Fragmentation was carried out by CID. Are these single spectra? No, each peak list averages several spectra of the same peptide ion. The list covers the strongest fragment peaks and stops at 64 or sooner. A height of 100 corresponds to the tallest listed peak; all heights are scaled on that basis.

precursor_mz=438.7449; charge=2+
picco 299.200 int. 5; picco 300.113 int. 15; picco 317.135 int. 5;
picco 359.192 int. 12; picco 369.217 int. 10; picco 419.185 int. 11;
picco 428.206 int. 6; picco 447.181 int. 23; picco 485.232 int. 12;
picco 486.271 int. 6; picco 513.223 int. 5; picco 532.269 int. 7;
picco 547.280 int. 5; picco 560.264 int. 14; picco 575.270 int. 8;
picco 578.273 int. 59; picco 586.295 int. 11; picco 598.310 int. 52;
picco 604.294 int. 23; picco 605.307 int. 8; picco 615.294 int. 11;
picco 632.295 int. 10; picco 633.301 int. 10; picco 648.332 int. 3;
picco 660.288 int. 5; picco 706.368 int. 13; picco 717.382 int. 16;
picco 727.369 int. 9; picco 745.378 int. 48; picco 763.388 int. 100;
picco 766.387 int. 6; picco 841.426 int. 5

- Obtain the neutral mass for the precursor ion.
  Neutral mass = 2 × (m/z − 1.00728) = 875.475 Da.

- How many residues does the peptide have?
  A total of 8 residues.

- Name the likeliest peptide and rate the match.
  IGKPSDFL, probability 99%

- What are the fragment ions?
    299.200 b3
  300.113 int PSD
  428.206 int KPSD
  447.181 int PSDF
  560.264 y5-H2O
  578.273 y5
  598.310 b6
  706.368 y6
  717.382 a7
  727.369 b7-H2O
  745.378 b7
  763.388 y7